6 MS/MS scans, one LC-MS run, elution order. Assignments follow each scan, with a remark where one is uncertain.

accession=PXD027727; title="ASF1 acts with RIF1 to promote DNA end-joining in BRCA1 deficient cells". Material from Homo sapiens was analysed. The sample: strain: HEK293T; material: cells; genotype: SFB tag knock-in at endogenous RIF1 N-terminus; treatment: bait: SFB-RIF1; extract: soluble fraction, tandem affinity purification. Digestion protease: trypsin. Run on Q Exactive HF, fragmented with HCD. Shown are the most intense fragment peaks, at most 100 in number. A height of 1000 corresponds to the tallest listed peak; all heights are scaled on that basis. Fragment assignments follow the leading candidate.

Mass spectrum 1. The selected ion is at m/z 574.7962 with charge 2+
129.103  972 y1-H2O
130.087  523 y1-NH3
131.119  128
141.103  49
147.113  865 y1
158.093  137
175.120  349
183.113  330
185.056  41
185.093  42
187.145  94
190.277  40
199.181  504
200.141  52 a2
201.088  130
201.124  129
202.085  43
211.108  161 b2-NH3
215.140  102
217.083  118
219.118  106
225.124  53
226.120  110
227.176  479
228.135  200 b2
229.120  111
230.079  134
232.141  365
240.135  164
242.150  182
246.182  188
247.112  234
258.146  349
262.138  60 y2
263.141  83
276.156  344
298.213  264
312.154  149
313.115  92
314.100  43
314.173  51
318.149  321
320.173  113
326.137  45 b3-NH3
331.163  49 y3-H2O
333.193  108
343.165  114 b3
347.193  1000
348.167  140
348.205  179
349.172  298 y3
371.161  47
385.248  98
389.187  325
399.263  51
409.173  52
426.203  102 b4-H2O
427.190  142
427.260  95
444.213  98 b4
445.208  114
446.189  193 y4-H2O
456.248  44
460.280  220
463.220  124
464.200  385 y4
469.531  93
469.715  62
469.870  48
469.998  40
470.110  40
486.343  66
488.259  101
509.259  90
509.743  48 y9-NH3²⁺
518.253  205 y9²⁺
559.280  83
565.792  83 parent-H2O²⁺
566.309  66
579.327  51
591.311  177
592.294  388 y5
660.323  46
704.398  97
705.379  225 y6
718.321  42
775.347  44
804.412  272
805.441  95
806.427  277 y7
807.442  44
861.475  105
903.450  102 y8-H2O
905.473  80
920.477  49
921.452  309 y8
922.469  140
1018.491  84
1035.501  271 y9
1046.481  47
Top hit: LNDTIKN[Deamidated]SDK
Match confidence: 0.95

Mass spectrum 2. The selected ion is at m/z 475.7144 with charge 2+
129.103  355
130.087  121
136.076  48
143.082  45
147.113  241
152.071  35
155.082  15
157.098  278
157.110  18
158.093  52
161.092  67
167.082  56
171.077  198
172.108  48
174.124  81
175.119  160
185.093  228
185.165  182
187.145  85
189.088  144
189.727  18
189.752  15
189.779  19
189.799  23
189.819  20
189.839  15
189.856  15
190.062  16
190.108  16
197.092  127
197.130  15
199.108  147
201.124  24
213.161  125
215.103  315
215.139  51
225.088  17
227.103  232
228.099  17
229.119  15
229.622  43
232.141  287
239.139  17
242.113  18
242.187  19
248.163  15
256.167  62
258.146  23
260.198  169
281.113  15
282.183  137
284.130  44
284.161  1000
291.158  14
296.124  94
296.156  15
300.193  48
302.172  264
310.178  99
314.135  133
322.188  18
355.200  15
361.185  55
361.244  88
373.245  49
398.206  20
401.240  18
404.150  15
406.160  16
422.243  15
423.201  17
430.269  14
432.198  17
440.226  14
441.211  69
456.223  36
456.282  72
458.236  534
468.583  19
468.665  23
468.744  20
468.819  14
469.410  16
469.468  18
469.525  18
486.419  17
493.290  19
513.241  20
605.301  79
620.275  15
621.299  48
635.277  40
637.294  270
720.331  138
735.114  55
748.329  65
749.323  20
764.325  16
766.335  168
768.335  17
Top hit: not identified

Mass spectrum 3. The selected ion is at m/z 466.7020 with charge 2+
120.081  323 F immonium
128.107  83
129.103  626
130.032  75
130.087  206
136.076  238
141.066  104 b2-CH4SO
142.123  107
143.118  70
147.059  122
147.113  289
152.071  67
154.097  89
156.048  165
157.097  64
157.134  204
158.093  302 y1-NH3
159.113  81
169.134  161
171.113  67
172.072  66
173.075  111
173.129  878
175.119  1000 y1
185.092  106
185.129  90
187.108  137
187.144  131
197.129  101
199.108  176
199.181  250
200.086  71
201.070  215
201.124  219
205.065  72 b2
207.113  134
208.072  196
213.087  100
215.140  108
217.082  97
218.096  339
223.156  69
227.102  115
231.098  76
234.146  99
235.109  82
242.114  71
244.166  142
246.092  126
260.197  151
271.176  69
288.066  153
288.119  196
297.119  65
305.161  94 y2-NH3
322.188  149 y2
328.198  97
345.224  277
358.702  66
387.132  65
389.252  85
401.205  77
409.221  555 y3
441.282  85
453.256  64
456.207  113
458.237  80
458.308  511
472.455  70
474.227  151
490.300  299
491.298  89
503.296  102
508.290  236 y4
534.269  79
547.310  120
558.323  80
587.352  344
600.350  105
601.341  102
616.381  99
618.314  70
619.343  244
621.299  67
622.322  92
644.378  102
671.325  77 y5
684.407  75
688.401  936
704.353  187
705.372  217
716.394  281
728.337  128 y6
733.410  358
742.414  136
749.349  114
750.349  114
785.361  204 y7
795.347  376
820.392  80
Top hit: M[Oxidation]GGM[Dioxidation]VSFR
Match confidence: 0.90

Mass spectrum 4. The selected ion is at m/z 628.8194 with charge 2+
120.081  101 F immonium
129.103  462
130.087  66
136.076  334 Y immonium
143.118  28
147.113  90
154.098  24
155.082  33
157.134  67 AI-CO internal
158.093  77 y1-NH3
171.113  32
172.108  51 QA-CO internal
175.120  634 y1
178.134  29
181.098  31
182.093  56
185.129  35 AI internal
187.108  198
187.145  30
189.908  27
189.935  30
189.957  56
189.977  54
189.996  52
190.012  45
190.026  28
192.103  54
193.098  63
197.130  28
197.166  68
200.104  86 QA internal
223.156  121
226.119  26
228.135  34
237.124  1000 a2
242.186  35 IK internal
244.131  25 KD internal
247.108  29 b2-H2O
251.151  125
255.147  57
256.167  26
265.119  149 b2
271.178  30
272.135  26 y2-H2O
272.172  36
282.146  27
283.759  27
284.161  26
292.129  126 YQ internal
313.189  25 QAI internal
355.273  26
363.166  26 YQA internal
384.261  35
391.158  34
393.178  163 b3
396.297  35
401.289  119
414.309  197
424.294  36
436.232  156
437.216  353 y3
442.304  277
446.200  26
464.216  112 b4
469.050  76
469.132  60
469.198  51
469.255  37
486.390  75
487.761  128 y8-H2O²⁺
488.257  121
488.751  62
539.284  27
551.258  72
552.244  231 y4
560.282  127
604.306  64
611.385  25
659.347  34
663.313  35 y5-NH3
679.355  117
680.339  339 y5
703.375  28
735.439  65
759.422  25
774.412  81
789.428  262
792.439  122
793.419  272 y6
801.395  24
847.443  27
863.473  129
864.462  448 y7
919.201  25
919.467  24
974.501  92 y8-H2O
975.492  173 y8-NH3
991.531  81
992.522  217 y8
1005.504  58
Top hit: TYQAIKDFN[Deamidated]R
Match confidence: 0.90

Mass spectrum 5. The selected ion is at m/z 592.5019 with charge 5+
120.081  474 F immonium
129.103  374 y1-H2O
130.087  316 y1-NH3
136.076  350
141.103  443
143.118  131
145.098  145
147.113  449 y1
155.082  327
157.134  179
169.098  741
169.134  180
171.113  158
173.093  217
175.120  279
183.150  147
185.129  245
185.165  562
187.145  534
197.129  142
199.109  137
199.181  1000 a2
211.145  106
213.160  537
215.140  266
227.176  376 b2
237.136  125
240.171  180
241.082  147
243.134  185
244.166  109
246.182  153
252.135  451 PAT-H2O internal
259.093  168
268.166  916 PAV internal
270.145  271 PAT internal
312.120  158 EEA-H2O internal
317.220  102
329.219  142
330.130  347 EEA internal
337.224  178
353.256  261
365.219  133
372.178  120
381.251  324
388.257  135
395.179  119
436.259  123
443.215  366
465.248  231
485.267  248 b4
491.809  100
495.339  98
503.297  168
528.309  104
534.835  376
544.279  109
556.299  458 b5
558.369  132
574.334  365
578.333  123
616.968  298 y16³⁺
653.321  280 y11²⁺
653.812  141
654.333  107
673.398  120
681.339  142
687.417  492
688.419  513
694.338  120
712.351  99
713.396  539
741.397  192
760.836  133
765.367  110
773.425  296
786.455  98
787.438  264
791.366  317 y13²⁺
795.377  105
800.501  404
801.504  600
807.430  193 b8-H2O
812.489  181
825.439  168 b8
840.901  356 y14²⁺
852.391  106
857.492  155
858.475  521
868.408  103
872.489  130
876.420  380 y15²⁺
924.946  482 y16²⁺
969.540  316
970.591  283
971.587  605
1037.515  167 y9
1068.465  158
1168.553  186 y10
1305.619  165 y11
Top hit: IIEEAPATIATPAVFEHMEQC[+47.9847]AVKLAK
Match confidence: 0.35

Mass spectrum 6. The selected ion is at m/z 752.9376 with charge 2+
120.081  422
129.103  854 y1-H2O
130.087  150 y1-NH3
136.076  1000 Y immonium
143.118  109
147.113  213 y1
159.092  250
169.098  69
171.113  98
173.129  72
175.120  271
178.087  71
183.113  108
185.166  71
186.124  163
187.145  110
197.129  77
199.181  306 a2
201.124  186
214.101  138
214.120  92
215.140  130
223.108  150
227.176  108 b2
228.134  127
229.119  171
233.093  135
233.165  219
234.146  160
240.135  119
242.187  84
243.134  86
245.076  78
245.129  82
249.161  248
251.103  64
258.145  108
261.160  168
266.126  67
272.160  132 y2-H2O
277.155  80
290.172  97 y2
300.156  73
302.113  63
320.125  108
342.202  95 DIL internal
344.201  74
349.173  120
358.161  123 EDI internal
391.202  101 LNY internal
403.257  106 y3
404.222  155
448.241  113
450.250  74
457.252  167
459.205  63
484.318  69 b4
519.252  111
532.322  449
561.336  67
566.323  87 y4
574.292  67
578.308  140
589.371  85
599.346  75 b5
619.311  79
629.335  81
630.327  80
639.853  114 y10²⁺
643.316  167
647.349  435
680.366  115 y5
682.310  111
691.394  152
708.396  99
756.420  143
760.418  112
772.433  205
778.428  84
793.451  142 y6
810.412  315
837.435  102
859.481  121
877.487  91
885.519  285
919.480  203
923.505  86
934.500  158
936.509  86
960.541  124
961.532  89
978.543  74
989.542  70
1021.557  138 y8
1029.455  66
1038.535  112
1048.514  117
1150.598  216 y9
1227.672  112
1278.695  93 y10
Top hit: ILKEDILNYLE[Methyl]K
Match confidence: 0.90